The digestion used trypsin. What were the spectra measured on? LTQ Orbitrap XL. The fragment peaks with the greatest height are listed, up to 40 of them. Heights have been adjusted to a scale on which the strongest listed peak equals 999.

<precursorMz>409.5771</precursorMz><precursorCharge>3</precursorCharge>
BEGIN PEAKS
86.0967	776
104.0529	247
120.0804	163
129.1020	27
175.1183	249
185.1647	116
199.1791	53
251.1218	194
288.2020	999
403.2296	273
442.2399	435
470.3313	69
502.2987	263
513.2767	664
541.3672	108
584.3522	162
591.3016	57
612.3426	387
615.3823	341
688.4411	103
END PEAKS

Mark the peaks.
175.1183  y1 +R
288.2020  y2 +I
403.2296  y3 +D
502.2987  y4 +V
615.3823  y5 +L
442.2399  b4
513.2767  b5 +A
612.3426  b6 +V
584.3522  a6
86.0967  imm L/I

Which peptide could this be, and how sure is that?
{"RGIDAVLVDIR": "confident"}

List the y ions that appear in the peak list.
y1, y2, y3, y4 and y5.

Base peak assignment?
m/z 288.2020 = y2; the last 2 residues (IR), charge 1+.